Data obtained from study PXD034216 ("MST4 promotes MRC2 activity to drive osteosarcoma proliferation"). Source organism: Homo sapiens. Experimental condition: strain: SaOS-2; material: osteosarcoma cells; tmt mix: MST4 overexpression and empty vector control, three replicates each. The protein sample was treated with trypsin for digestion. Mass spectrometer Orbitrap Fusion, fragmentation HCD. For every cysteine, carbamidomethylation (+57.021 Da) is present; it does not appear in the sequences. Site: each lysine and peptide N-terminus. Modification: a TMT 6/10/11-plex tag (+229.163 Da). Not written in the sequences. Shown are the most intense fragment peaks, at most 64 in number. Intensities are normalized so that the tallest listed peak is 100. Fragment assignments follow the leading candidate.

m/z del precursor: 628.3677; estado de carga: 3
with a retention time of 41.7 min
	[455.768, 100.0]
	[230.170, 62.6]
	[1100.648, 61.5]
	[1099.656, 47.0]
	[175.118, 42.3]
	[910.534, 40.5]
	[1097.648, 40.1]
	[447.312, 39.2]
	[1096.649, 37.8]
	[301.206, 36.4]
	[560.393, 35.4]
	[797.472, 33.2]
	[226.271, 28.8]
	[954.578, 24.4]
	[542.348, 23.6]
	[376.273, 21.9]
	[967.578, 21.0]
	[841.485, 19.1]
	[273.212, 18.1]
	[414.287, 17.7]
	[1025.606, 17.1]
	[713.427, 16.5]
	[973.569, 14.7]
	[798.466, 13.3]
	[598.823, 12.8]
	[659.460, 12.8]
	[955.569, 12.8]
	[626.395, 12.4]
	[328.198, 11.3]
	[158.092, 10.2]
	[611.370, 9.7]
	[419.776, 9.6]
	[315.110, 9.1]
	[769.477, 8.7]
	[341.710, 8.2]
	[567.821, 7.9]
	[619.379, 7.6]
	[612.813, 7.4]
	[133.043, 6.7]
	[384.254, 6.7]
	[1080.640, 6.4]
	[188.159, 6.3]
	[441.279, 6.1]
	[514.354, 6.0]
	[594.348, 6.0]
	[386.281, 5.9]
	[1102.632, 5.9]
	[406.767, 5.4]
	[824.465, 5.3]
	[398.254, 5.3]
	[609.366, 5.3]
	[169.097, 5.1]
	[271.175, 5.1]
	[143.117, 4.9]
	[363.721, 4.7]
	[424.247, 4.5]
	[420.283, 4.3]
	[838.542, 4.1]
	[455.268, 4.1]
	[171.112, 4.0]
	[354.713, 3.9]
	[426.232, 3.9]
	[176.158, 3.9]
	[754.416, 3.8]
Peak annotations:
y(1) 376.273
y(2) 447.312
y(3) 560.393
y(4) 659.460
y(7) 973.569
b(4) 611.370
b(5)^2 341.710
b(6)^2 398.254
b(7) 910.534
b(7)^2 455.768
b(10)^2 612.813
b(13)^2 754.416
b(4)-17 594.348
PGC internal 315.110
imm. C(cam) 133.043
whole tag 230.170
Hits:
#1 RPGAALDPGCVLAK (0.99)
Formula: C77[13C]8H145N21[15N]2O22S | Monoisotopic mass: 1882.0864 Da | Precursor mass error: -2.7 ppm | Matched intensity: 35% | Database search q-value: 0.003 | Protein match: Acetyl-CoA carboxylase 1 (ACACA, Q13085) | Taxon: Homo sapiens | Precursor neutral mass: 1882.081 Da | Order taken from the database: R1-A4, P8-C10